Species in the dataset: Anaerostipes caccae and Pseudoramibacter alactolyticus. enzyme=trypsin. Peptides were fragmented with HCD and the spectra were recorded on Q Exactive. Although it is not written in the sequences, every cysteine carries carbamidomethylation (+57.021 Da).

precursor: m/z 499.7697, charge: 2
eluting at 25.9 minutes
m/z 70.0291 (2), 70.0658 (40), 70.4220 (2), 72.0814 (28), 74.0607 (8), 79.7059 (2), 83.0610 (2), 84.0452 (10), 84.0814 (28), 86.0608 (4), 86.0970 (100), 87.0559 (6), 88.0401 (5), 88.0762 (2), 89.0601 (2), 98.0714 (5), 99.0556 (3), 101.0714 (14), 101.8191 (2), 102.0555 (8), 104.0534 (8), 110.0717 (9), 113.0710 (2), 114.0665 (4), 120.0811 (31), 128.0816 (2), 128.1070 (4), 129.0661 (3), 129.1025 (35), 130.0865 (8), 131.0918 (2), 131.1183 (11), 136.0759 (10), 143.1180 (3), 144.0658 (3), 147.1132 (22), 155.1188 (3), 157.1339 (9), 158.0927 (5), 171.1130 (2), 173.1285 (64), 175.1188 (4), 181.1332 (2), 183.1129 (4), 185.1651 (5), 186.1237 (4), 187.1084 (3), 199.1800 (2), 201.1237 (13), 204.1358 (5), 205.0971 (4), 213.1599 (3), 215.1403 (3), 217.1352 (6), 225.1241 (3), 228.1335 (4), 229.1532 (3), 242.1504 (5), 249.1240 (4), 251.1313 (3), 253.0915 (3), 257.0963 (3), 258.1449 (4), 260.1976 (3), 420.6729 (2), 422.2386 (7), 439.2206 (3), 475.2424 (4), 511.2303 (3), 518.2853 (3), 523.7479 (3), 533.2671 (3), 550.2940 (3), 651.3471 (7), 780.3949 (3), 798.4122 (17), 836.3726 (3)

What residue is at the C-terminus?
Lysine (K).

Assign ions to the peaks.
* 147.1132 = y1+
* 422.2386 = y4+
* 550.2940 = y5+
* 651.3471 = y6+
* 798.4122 = y7+
* 201.1237 = b2+
* 129.1025 = y1-H2O+
* 130.0865 = y1-NH3+
* 533.2671 = y5-NH3+
* 780.3949 = y7-H2O+
* 183.1129 = b2-H2O+
* 74.0607 = a1+
* 173.1285 = a2+
* 72.0814 = imm(V)
* 84.0452 = imm(Q-NH3)
* 84.0814 = imm(K-NH3)
* 101.0714 = imm(Q)
* 120.0811 = imm(F)
* 131.0918 = y1-NH3+ isotope

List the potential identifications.
TVFTQGFAK [very strong, 99%]

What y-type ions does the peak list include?
y1, y4, y5, y6 and y7.